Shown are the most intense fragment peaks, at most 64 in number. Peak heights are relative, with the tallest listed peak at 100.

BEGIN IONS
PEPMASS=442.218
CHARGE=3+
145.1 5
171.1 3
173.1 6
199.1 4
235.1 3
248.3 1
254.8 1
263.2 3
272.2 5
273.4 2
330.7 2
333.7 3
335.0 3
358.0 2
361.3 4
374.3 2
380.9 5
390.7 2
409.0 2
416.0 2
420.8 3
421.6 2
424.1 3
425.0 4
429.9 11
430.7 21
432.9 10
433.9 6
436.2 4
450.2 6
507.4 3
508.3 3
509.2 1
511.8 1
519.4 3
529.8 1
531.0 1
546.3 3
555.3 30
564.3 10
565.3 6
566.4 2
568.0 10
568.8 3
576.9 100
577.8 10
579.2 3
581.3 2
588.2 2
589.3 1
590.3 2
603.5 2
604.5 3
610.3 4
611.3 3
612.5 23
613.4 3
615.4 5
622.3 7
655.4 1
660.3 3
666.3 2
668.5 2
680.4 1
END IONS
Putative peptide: TADKDNDGFLTK
Match probability: 99%
Could also be: -
Molecular formula: C56H89N15O22; Calculated mass: 1323.6307 Da; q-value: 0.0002; Neutral mass: 1323.632 Da; Order not shown by the fragments: K4-F9, L10-K12
Interpreted peaks: 576.9 (y10(2+)), 612.5 (y11(2+)), 568.0 (y10-18(2+)), 173.1 (b2), 361.3 (y3), 519.4 (y9(2+))

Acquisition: Sample from Magallana gigas. Conditions of this sample: material: gill mitochondria; extract: phosphoprotein-enriched mitochondrial proteins. The sample was digested using trypsin. The fragment scans are low resolution (about ±0.5 m/z).